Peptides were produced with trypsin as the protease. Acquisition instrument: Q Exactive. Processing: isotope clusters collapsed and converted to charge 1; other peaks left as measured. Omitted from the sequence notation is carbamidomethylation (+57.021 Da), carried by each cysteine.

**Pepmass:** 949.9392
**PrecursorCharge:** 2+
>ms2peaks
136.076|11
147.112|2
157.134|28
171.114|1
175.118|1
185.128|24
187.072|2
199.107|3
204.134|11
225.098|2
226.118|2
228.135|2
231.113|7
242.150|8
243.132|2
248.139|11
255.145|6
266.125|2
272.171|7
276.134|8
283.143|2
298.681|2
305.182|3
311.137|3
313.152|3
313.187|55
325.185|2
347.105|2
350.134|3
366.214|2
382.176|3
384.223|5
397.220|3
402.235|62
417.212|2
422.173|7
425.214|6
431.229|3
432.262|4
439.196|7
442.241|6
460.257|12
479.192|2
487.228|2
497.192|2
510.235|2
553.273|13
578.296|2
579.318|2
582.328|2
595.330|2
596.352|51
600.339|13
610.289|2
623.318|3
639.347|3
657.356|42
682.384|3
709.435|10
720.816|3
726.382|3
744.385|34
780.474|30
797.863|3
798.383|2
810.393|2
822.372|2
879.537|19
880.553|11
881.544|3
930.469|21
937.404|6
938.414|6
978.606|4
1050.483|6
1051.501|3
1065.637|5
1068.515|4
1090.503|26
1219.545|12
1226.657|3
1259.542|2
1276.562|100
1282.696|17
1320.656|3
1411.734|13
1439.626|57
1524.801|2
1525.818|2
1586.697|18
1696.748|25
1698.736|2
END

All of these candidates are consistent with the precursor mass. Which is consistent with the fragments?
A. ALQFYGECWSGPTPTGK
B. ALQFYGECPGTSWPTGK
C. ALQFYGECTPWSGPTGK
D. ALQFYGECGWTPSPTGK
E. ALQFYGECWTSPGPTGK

It's A: ALQFYGECWSGPTPTGK. The b and y ion matches total 17 for A, 15 for B, 14 for C, 14 for D and 15 for E.

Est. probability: 99%
Matched peaks: 136.076 -> imm Y | 147.112 -> y_1 | 157.134 -> a_2 | 171.114 -> int PT-CO | 185.128 -> b_2 | 187.072 -> int GE | 199.107 -> int PT | 204.134 -> y_2 | 242.150 -> int LQ | 248.139 -> int QF-CO | 276.134 -> int QF | 283.143 -> int FY-CO | 305.182 -> y_3 | 311.137 -> int FY | 313.187 -> b_3 | 350.134 -> int YGE | 384.223 -> y_4-H2O | 402.235 -> y_4 | 432.262 -> a_4 | 439.196 -> int QFY | 442.241 -> b_4-H2O | 460.257 -> b_4 | 582.328 -> y_6-H2O | 600.339 -> y_6 | 623.318 -> b_5 | 639.347 -> y_7-H2O | 657.356 -> y_7 | 726.382 -> y_8-H2O | 744.385 -> y_8 | 930.469 -> y_9 | 1090.503 -> y_10 | 1219.545 -> y_11 | 1259.542 -> y_12-NH3 | 1276.562 -> y_12 | 1439.626 -> y_13 | 1586.697 -> y_14 | 1696.748 -> y_15-H2O